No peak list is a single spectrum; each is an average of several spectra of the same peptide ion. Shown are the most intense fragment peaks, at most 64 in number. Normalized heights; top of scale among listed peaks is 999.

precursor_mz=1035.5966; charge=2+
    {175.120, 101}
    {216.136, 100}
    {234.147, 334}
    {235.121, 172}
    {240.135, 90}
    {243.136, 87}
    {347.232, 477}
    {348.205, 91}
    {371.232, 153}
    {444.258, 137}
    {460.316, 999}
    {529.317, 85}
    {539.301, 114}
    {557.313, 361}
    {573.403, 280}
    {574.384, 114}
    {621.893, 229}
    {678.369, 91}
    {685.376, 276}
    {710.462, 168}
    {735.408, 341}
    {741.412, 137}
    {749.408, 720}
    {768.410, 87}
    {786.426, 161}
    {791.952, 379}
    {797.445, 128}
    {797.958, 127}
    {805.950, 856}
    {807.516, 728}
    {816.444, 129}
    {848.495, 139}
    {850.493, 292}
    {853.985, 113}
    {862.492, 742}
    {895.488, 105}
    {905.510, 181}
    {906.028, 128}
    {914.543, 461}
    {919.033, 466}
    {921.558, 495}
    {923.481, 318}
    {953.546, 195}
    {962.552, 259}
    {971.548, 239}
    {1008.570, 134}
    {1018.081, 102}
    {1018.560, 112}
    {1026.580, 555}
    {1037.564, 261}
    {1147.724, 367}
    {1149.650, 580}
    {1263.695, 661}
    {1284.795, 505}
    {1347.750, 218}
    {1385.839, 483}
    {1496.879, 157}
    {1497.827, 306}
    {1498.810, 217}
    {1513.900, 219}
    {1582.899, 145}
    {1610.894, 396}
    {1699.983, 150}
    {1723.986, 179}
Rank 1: LEKWQTHLINPHIILSK [0.99]
Molecular formula: C97H156N26O24
Matched intensity: 78%
Bonds covered: 14 of 16
Source protein: Ribosome-associated inhibitor A (raiA, P0AD49)
Position in protein: 27-43
Organism: Escherichia coli
Stretches of unproven order: L1-E2
Labelled peaks: y2 at 234.147, y3 at 347.232, y4 at 460.316, y5 at 573.403, y6 at 710.462, y7 at 807.516, y8 at 921.558, y10 at 1147.724, y11 at 1284.795, y12 at 1385.839, y13 at 1513.900, y14 at 1699.983, y14 2+ at 850.493, y15 2+ at 914.543, b2 at 243.136, b3 at 371.232, b4 at 557.313, b5 at 685.376, b6 at 786.426, b7 at 923.481, b9 at 1149.650, b10 at 1263.695, b12 2+ at 749.408, b13 at 1610.894, b13 2+ at 805.950, b14 at 1723.986, b14 2+ at 862.492, b15 2+ at 919.033, b16 2+ at 962.552, y2-H2O at 216.136, y13-NH3 at 1496.879, y15-NH3 2+ at 906.028, b4-H2O at 539.301, b6-H2O at 768.410, b8-H2O at 1018.560, b13-NH3 2+ at 797.445, b14-NH3 2+ at 853.985, b16-H2O 2+ at 953.546, a4 at 529.317, a7 at 895.488, a13 at 1582.899, internal PH at 235.121, internal PHI at 348.205, internal PHIIL at 574.384, b13-NH3 2+ M+1 at 797.958

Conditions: Source species: Escherichia coli. Fragmentation by HCD.